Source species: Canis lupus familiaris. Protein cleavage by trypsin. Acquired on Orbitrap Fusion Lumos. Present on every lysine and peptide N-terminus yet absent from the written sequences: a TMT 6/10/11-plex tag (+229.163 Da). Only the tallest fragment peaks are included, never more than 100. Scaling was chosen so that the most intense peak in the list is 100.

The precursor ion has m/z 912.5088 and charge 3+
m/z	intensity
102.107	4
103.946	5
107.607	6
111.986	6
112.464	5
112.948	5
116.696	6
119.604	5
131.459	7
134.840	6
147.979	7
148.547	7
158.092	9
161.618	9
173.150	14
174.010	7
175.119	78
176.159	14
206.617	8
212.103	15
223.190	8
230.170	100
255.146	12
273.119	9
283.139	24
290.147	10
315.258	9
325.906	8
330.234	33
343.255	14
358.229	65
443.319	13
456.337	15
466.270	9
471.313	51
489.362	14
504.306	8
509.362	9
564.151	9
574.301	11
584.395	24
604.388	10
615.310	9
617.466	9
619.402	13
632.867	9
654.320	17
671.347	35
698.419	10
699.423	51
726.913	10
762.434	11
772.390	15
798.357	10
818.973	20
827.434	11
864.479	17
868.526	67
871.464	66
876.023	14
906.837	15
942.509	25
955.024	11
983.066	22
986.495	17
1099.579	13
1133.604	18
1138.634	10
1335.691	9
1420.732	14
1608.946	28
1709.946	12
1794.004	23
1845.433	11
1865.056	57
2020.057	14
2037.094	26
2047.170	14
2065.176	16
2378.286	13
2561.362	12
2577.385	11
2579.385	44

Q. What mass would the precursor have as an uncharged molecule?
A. Using (m/z − 1.00728) × 3, the mass is 2734.505 Da.

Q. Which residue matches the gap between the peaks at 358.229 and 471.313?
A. Spacing 113.084 -> leucine or isoleucine (L/I), residue mass 113.084.

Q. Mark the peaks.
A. 230.170 [cleaved tag] | 175.119 [y1] | 871.464 [y8] | 358.229 [b1] | 1865.056 [b12] | 699.423 [b4] | 471.313 [b2] | 671.347 [y6] | 330.234 [a1] | 2037.094 [y16] | 942.509 [b6] | 584.395 [b3] | 283.139 [int PNA] | 1794.004 [y14] | 818.973 [b10 2+] | 654.320 [y6-NH3] | 986.495 [y9] | 2065.176 [b14] | 906.837 [precursor-NH3 3+] | 212.103 [int PN] | 772.390 [y7] | 2047.170 [b14-H2O] | 2020.057 [y16-NH3] | 443.319 [a2] | 1099.579 [y10] | 2378.286 [y19] | 955.024 [y15 2+] | 762.434 [b9 2+] | 574.301 [y5] | 726.913 [b8 2+] | 1138.634 [b16 2+] | 290.147 [y2] | 158.092 [y1-NH3] | 273.119 [y2-NH3]

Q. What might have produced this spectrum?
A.
* QIIDQDKH[+15.9949]ALLDVTPNAVDR: 0.90

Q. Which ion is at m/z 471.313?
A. The ion b2 accounts for m/z 471.313: the first 2 residues (QI), charge 1+.